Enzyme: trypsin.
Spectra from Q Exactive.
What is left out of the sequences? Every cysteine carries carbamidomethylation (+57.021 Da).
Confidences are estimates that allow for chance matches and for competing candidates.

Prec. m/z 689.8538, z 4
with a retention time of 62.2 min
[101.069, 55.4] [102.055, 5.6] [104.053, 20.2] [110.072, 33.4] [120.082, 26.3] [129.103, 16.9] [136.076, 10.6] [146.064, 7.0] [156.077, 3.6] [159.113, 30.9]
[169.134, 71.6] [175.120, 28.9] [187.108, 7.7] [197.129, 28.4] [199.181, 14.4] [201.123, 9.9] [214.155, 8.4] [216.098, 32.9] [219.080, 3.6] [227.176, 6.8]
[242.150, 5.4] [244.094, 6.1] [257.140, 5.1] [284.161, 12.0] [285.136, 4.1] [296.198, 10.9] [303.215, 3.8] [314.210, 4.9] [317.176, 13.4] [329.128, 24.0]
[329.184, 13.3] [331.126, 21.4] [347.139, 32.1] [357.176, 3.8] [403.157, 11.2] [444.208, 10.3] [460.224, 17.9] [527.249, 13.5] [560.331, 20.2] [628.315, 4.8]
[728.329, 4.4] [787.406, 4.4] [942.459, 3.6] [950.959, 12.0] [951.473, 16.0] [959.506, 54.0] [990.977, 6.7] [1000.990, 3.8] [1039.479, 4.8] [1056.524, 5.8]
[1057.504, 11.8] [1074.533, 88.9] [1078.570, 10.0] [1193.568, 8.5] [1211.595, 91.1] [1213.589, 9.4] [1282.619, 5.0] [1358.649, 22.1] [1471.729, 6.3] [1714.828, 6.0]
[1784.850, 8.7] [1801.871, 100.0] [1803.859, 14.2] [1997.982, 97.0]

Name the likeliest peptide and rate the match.
MSQLISVPVSNELFHN[Deamidated]GNVEAWKR, 99%

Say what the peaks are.
175.120 is y(1)+ | 303.215 is y(2)+ | 560.331 is y(4)+ | 959.506 is y(8)+ | 1074.533 is y(9)+ | 1211.595 is y(10)+ | 1358.649 is y(11)+ | 1471.729 is y(12)+ | 1714.828 is y(14)+ | 1801.871 is y(15)+ | 950.959 is y(16)++ | 1997.982 is y(17)+ | 219.080 is b(2)+ | 347.139 is b(3)+ | 460.224 is b(4)+ | 1056.524 is y(9)-H2O+ | 1057.504 is y(9)-NH3+ | 1193.568 is y(10)-H2O+ | 1784.850 is y(15)-NH3+ | 942.459 is y(16)-NH3++ | 990.977 is y(17)-NH3++ | 329.128 is b(3)-H2O+ | 1282.619 is b(23)-H2O++ | 159.113 is SV-CO internal | 169.134 is VP-CO internal | 187.108 is SV internal | 197.129 is VP internal | 199.181 is LI-CO internal | 201.123 is IS internal | 214.155 is QL-CO internal | 216.098 is SQ internal | 227.176 is LI internal | 242.150 is QL internal | 244.094 is NE internal | 257.140 is FH-CO internal | 284.161 is SVP internal | 285.136 is FH internal | 296.198 is VPV internal | 314.210 is LIS internal | 329.184 is SQL internal | 331.126 is SNE internal | 357.176 is NEL internal | 444.208 is SNEL internal | 527.249 is PVSNE internal | 102.055 is immonium E | 104.053 is immonium M | 110.072 is immonium H | 120.082 is immonium F